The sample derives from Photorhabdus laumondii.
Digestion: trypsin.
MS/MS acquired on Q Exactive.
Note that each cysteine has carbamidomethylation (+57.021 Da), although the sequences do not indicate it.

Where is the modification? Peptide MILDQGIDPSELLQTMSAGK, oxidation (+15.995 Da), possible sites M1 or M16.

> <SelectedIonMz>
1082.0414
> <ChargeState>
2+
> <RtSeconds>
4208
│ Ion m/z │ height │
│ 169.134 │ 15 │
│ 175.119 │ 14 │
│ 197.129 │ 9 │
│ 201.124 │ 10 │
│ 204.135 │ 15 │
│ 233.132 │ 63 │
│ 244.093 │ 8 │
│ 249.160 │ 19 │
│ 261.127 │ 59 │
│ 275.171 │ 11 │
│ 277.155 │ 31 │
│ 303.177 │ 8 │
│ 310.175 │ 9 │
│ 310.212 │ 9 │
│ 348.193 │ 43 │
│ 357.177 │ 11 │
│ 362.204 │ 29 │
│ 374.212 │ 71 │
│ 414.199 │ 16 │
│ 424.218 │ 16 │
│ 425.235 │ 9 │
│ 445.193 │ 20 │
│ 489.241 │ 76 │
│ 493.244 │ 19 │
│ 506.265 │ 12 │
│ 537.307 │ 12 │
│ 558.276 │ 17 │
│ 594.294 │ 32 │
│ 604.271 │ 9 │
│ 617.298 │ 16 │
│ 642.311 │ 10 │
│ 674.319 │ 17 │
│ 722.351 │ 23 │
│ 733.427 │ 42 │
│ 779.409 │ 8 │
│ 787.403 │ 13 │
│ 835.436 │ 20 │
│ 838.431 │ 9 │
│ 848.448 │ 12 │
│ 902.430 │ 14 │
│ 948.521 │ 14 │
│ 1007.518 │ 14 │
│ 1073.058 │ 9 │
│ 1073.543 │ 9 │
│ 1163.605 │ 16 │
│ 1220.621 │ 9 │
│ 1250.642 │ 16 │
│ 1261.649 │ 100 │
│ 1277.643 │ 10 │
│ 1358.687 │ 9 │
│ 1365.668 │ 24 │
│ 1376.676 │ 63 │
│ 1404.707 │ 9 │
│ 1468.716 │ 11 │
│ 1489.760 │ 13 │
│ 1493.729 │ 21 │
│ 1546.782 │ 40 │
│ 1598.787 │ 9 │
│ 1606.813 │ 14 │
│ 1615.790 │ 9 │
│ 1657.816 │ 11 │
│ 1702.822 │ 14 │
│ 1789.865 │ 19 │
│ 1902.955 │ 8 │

Ion(s) b3+ at 374.212, b4+ at 489.241 and y12+ at 1261.649: match for M1, no match for M16. The site turns out to be M1: M[Oxidation]ILDQGIDPSELLQTMSAGK.

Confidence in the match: almost certain, 99%
Assignments: 197.129 = b2-CH4SO+ | 204.135 = y2+ | 233.132 = a2+ | 244.093 = int DQ | 261.127 = b2+ | 275.171 = y3+ | 310.212 = b3-CH4SO+ | 357.177 = int LDQ | 362.204 = y4+ | 374.212 = b3+ | 414.199 = int LDQG | 425.235 = b4-CH4SO+ | 489.241 = b4+ | 493.244 = y5+ | 594.294 = y6+ | 617.298 = b5+ | 674.319 = b6+ | 722.351 = y7+ | 787.403 = b7+ | 835.436 = y8+ | 838.431 = b8-CH4SO+ | 902.430 = b8+ | 948.521 = y9+ | 1261.649 = y12+ | 1376.676 = y13+ | 1489.760 = y14+ | 1546.782 = y15+ | 1657.816 = y16-NH3+ | 1789.865 = y17+ | 1902.955 = y18+